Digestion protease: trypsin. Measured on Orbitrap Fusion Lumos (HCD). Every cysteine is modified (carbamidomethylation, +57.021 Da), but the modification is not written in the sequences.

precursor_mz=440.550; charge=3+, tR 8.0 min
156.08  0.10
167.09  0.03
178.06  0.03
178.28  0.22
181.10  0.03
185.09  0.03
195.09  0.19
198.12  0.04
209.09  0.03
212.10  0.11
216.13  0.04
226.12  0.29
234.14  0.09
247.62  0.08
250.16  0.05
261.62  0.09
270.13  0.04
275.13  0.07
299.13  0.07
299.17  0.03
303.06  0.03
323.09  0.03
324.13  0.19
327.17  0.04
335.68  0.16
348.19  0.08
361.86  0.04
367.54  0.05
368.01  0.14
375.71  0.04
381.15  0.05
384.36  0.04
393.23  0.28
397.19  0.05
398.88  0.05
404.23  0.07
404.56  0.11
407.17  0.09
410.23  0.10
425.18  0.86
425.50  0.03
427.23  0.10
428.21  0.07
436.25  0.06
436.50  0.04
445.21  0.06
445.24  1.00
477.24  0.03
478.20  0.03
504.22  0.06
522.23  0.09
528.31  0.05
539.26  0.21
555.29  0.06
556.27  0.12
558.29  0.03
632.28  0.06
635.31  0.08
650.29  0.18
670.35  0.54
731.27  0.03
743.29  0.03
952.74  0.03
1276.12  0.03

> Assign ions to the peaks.
445.24 (y4) | 425.18 (b4) | 670.35 (y6) | 226.12 (int PQ) | 195.09 (b2) | 324.13 (b3) | 650.29 (b6) | 335.68 (y6 2+) | 556.27 (y5-NH3) | 212.10 (int PN) | 427.23 (y4-H2O) | 234.14 (y2) | 407.17 (b4-H2O) | 261.62 (b5 2+) | 522.23 (b5) | 348.19 (y3) | 428.21 (y4-NH3) | 299.13 (int PNS) | 632.28 (b6-H2O) | 504.22 (b5-H2O) | 555.29 (y5-H2O) | 397.19 (a4) | 198.12 (int PQ-CO) | 327.17 (y6-NH3 2+) | 216.13 (y2-H2O) | 167.09 (a2)

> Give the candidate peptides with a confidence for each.
#1 GHETPQPQPNSK 99%

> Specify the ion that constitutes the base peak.
The annotation at m/z 445.24 is y4, which stands for the last 4 residues (PNSK), charge 1+.

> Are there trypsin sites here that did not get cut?
Missed sites: 0.